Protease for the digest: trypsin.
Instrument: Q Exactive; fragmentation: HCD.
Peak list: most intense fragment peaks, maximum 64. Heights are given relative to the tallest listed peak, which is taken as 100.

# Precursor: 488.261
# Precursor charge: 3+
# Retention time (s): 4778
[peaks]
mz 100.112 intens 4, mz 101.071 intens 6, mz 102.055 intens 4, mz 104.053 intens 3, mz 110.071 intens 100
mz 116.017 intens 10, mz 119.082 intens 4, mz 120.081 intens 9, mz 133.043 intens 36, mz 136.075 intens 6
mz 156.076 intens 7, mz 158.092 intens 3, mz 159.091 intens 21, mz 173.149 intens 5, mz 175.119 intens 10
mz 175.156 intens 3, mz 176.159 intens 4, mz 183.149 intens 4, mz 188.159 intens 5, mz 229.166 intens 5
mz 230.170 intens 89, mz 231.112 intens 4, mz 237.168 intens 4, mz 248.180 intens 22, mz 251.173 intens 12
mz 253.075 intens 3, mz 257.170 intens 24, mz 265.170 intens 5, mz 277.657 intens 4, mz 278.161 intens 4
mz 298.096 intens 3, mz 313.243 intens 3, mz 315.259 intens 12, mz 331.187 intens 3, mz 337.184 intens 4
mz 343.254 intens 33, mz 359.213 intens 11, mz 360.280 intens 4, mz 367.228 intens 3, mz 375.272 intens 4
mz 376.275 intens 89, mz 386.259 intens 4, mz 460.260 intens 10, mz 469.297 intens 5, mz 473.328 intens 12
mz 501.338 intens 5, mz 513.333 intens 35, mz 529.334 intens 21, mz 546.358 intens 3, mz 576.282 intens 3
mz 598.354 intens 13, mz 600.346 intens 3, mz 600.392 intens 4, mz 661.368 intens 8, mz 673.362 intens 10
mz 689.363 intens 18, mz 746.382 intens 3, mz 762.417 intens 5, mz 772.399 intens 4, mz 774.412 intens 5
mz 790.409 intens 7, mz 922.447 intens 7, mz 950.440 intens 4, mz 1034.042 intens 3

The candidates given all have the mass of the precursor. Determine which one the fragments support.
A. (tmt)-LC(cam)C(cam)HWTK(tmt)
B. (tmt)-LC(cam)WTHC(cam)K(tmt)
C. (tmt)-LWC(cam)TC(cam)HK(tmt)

Select C ((tmt)-LWC(cam)TC(cam)HK(tmt)). Matched b and y ions stand at 2 for A, 7 for B and 11 for C.

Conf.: very high
Annotated peaks:
110.071,H immonium
133.043,C(cam) immonium
159.091,W immonium
230.170,cleaved tag
257.170,y_2^2+
298.096,int C(cam)H
315.259,a_1
337.184,y_3^2+
343.254,b_1
376.275,y_1
501.338,a_2
513.333,y_2
529.334,b_2
661.368,a_3
673.362,y_3
689.363,b_3
762.417,a_4
772.399,b_4-H2O
774.412,y_4
790.409,b_4
922.447,a_5
950.440,b_5